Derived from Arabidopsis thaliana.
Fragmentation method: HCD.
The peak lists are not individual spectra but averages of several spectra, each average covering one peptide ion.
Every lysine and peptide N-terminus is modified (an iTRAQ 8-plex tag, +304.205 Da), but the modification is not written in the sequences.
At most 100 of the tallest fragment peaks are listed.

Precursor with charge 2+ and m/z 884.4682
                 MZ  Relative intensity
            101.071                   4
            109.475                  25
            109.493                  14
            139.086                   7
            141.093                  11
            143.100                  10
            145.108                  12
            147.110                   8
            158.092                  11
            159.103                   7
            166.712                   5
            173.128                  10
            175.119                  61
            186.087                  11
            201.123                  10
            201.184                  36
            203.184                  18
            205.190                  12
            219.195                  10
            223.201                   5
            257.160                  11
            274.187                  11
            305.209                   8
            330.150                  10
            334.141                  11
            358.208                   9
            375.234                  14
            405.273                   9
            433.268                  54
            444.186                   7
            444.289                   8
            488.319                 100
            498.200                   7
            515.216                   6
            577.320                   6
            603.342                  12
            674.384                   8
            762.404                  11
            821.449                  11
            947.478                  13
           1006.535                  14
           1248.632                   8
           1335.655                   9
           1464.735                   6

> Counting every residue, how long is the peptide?
A total of 14 residues.

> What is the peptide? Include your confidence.
1. QSGGQGQFADITVR [near certain]

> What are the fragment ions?
488.32 y(4) | 175.12 y(1) | 433.27 b(1) | 375.23 y(3) | 1006.54 y(9) | 947.48 b(7) | 603.34 y(5) | 821.45 y(7) | 334.14 int FAD | 257.16 y(2)-NH3 | 186.09 int GQ | 274.19 y(2) | 762.40 b(5) | 158.09 y(1)-NH3 | 201.12 int TV | 173.13 int TV-CO | 405.27 a(1) | 1335.66 y(13) | 358.21 y(3)-NH3 | 1248.63 y(12) | 674.38 y(6) | 305.21 tag ion | 577.32 b(3) | 101.07 imm(Q)

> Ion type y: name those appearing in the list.
y1, y2, y3, y4, y5, y6, y7, y9, y12 and y13.

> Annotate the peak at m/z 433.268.
Assignment for m/z 433.268: b(1), i.e. the first residue (Q), charge 1+.

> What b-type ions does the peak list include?
b1, b3, b5 and b7.